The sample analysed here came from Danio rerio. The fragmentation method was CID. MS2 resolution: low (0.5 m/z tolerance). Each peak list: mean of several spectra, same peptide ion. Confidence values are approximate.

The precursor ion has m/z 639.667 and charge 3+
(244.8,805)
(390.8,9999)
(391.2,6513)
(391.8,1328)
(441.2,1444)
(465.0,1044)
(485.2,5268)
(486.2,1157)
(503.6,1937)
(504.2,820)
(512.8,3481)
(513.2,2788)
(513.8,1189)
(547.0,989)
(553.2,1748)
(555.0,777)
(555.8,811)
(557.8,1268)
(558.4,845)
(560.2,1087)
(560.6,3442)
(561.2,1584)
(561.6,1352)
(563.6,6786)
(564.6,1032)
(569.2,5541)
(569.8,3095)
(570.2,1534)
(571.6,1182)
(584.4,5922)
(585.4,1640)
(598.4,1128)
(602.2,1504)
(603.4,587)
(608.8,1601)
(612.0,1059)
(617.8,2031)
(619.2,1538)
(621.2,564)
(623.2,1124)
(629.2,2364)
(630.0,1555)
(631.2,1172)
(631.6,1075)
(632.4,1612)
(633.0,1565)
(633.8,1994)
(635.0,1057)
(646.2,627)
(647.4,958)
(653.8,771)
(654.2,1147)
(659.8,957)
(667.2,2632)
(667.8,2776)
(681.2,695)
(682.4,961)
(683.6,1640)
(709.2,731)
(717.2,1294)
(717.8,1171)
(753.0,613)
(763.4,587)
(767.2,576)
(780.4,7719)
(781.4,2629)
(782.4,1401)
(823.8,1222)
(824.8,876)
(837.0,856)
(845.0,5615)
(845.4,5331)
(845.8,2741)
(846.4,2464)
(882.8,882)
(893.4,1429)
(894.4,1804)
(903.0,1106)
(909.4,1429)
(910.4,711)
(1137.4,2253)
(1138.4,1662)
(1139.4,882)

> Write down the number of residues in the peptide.
Length: 17 residues.

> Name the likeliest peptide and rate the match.
1. LDPDDHSLPFPVVNVPR | 0.99

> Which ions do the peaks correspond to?
390.8 (b7^2 or y7^2); 441.2 (b4); 485.2 (y4); 486.2 (y4 iso1); 512.8 (y9^2); 563.6 (y15^3); 569.2 (b10^2 or y10^2); 584.4 (y5); 585.4 (y5 iso1); 617.8 (b11^2); 633.8 (prec-H2O^3); 667.2 (b12^2); 681.2 (y12^2); 763.4 (y7-NH3); 780.4 (y7); 781.4 (y7 iso1); 845.0 (y15^2); 893.4 (b8); 1137.4 (b10); 1138.4 (b10 iso1)